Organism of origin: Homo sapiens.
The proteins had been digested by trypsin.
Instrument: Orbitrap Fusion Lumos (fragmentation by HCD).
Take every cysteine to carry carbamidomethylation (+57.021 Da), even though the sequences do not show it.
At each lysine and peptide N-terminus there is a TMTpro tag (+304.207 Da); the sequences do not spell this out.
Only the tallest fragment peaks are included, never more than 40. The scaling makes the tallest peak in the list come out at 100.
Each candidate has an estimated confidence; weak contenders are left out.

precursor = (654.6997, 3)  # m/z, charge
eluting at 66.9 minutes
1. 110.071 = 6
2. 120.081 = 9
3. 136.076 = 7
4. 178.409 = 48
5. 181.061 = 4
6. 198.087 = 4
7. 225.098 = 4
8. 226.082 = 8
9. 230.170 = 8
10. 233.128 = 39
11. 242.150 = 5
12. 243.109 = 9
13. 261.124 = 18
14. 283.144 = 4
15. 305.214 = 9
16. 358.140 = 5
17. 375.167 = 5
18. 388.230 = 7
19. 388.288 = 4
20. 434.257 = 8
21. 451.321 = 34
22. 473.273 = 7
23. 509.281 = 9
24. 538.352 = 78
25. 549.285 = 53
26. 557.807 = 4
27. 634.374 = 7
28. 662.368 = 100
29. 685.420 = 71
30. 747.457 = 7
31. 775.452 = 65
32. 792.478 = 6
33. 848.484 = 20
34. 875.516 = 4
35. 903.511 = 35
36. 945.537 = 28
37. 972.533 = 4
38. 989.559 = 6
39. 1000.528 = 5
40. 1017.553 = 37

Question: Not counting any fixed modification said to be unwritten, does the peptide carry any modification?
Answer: No reportable modification.

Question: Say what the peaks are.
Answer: y1 = 451.321 | y2 = 538.352 | y3 = 685.420 | y4 = 848.484 | y5 = 945.537 | y5++ = 473.273 | b1 = 434.257 | b2 = 549.285 | b3 = 662.368 | b4 = 775.452 | b5 = 903.511 | b6 = 1017.553 | b6-NH3 = 1000.528 | a3 = 634.374 | a4 = 747.457 | a5 = 875.516 | a6 = 989.559 | PY-CO internal = 233.128 | LQ internal = 242.150 | QN internal = 243.109 | PY internal = 261.124 | NPY internal = 375.167 | immonium F = 120.081 | immonium Y = 136.076 | cleaved tag = 305.214

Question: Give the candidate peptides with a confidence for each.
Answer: EDLLQNPYFSK
P(correct): 99%

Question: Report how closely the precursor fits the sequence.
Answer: theoretical_mz=654.6991; error=+0.9 ppm.

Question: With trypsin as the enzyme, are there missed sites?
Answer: Missed sites: 0.

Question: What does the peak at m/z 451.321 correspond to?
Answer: Ion y1 is the peak at m/z 451.321: the last residue (K), charge 1+.